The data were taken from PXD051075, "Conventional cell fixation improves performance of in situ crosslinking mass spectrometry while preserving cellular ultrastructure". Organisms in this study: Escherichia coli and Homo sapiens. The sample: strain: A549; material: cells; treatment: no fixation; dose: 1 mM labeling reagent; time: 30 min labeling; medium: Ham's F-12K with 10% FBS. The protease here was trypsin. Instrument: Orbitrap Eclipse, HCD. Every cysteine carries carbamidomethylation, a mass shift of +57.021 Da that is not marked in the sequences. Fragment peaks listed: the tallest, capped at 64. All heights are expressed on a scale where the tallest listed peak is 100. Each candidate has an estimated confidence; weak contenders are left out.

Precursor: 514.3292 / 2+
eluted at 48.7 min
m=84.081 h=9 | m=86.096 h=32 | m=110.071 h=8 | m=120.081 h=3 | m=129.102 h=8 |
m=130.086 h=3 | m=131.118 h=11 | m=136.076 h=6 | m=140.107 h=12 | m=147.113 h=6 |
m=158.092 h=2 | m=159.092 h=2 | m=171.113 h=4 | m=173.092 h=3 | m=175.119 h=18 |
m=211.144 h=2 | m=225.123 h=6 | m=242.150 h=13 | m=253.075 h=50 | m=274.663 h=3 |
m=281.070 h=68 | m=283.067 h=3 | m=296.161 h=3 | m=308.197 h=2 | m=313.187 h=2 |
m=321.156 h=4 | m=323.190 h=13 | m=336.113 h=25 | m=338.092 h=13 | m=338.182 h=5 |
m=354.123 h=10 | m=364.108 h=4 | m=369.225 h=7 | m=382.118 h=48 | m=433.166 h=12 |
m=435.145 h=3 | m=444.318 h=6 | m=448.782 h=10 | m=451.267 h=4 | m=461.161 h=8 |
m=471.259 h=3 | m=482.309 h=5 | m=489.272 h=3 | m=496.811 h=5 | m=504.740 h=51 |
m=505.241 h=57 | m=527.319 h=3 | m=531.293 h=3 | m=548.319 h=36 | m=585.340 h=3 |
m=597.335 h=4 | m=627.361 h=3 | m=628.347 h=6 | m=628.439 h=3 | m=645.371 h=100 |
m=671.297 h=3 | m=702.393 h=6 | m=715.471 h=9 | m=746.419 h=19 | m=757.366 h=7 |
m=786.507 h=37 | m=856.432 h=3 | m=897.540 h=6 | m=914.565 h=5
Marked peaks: 147.113 y1 +K, 444.318 y3 +K[+56.0262]L, 628.439 y4 +K[+56.0262], 715.471 y5 +S, 786.507 y6 +A, 914.565 y7 +Q, 242.150 b2 +IQ, 313.187 b3 +A, 129.102 y1-H2O, 130.086 y1-NH3, 897.540 y7-NH3, 448.782 y7-H2O(2+), 225.123 b2-NH3, 296.161 b3-NH3, 84.081 imm. K-NH3, 86.096 imm. L/I
Shortlist:
1) IQASK[+56.0262]K[+56.0262]LK (90%)
Mods: propionylation on K5 and propionylation on K6
Theoretical neutral mass: 1026.6437 Da
Precursor mass error: +0.1 ppm
Explained intensity: 19%
Taxon: Homo sapiens
Stretches of unproven order: K6-L7